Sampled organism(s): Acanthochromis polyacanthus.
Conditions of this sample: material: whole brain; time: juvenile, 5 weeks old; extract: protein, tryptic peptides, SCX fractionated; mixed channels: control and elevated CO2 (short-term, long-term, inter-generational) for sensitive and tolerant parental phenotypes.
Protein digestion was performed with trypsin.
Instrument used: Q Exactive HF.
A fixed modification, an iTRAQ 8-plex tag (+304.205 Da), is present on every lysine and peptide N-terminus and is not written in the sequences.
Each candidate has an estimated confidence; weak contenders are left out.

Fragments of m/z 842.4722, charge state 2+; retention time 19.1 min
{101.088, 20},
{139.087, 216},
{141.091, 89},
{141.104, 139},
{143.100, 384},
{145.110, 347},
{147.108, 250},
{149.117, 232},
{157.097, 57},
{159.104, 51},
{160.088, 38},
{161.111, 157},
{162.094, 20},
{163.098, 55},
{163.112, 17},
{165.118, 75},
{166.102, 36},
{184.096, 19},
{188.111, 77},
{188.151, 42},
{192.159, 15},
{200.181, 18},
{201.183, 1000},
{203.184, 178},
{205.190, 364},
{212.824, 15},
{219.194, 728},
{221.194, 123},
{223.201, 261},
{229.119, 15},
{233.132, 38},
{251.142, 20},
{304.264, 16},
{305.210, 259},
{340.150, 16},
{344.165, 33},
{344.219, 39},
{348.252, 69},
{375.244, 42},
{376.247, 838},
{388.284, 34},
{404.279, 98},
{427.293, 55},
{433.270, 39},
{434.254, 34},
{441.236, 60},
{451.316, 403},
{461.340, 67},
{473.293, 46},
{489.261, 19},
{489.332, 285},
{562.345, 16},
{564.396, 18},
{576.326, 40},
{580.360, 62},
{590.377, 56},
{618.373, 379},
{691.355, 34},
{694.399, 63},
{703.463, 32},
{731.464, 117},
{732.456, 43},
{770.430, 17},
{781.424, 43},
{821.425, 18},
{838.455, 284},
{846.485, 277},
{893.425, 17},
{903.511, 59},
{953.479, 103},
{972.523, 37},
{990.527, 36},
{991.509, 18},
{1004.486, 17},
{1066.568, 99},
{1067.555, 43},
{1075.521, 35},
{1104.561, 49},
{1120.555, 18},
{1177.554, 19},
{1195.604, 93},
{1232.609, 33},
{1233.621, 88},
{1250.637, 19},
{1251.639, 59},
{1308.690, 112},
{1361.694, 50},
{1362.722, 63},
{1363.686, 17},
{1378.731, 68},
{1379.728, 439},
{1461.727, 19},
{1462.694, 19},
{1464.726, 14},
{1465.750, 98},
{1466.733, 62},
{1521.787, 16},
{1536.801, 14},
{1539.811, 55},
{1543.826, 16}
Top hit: ALELDGSNEK
Confidence in the match: 0.99
Alternatives: none
Modifications: only the fixed ones; Elemental formula: C58[13C]14H122N18[15N]2O25; Theoretical neutral mass: 1682.9300 Da; Intensity explained: 36%; Cleavages seen: 9 of 9; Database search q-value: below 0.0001; Protein: peptidylprolyl isomerase (A0A3Q1F1Z6)
Peaks accounted for: cleaved tag = 305.210, a1 = 348.252, b1 = 376.247, y1 = 451.316, a2 = 461.340, b2 = 489.332, y2-H2O = 562.345, y2 = 580.360, a3 = 590.377, b3 = 618.373, y3 = 694.399, a4 = 703.463, b4 = 731.464, y4 = 781.424, y5-NH3 = 821.425, y5 = 838.455, b5 = 846.485, b6 = 903.511, y6 = 953.479, b7-H2O = 972.523, b7 = 990.527, y7 = 1066.568, y8 = 1195.604, b9 = 1233.621, y9 = 1308.690